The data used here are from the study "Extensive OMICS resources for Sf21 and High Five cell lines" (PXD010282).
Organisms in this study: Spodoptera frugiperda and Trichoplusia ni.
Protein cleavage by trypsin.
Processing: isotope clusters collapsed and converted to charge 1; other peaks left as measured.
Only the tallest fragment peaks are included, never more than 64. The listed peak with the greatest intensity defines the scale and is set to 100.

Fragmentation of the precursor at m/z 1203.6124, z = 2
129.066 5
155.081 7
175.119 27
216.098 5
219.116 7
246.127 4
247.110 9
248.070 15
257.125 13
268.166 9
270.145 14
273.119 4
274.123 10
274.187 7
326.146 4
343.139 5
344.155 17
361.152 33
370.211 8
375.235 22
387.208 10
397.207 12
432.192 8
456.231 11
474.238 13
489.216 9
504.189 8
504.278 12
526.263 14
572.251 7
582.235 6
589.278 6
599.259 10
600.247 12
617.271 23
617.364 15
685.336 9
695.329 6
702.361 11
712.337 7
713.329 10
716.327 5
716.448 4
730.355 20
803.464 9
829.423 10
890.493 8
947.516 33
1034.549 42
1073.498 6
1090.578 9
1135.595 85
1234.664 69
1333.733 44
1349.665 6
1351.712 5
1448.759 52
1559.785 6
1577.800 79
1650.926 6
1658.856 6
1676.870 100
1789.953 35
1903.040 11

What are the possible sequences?
AGQSC(cam)LIVEDVVTSGSSVLETVR (confidence 0.99)

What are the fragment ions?
129.066: b2; 175.119: y1; 216.098: QS internal; 246.127: C(cam)L-28 internal; 248.070: SC(cam) internal; 257.125: b3; 273.119: GQS internal; 274.123: C(cam)L internal; 274.187: y2; 326.146: b4-18; 344.155: b4; 361.152: SC(cam)L internal; 375.235: y3; 387.208: C(cam)LI internal; 474.238: SC(cam)LI internal; 489.216: QSC(cam)L internal; 504.189: b5; 504.278: y4; 589.278: a6; 599.259: b6-18; 600.247: b6-17; 617.271: b6; 617.364: y5; 702.361: a7; 713.329: b7-17; 730.355: b7; 803.464: y7; 829.423: b8; 890.493: y8; 947.516: y9; 1034.549: y10; 1073.498: b10; 1135.595: y11; 1234.664: y12; 1333.733: y13; 1448.759: y14; 1559.785: y15-18; 1577.800: y15; 1658.856: y16-18; 1676.870: y16; 1789.953: y17; 1903.040: y18

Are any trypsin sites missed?
No.

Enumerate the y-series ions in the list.
y1, y2, y3, y4, y5, y7, y8, y9, y10, y11, y12, y13, y14, y15, y16, y17 and y18.